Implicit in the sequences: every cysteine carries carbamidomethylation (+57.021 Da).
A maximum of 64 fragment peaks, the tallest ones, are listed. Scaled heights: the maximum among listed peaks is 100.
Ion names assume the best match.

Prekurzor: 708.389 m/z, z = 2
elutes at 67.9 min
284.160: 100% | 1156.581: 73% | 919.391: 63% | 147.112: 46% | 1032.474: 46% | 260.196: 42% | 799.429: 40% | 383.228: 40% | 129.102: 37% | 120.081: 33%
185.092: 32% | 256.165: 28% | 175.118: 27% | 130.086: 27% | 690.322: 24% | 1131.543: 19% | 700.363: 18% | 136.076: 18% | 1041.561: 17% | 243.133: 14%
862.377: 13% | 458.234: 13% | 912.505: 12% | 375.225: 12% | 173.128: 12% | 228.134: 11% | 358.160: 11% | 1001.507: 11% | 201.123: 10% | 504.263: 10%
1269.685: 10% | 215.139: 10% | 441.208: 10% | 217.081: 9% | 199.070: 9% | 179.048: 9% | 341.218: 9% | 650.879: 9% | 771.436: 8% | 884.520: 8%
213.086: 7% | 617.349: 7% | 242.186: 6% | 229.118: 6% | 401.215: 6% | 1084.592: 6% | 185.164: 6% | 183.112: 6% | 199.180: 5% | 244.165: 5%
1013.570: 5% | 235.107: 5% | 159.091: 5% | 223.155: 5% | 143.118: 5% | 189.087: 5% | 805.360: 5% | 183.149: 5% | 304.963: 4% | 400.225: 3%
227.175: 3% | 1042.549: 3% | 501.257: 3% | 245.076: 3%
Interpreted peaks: 147.112 = y1 +K | 260.196 = y2 +L | 375.225 = y3 +D | 504.263 = y4 +E | 617.349 = y5 +I | 650.879 = y11(2+) | 700.363 = b6 | 799.429 = b7 +V | 400.225 = b7(2+) | 912.505 = b8 +I | 1041.561 = b9 +E | 1156.581 = b10 +D | 1269.685 = b11 +L | 129.102 = y1-H2O | 130.086 = y1-NH3 | 242.186 = y2-H2O | 771.436 = a7 | 884.520 = a8 | 358.160 = int IED
Sequence: DRDISLVIEDLK
Confidence: very strong
Modifications: none
Chemical formula: C61H106N16O22
Theoretical neutral mass: 1414.7668 Da
Explained intensity: 37%
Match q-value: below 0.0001
Measured neutral mass: 1414.763 Da

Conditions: Material from Mus musculus was analysed. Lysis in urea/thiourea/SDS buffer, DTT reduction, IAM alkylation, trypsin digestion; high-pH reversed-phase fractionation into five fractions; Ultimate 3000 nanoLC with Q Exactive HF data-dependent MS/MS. Conditions of this sample: material: male germ cells; time: round spermatids; fraction: fraction 1. Protease used: trypsin. The instrument in this experiment was Q Exactive HF; ions were fragmented by HCD.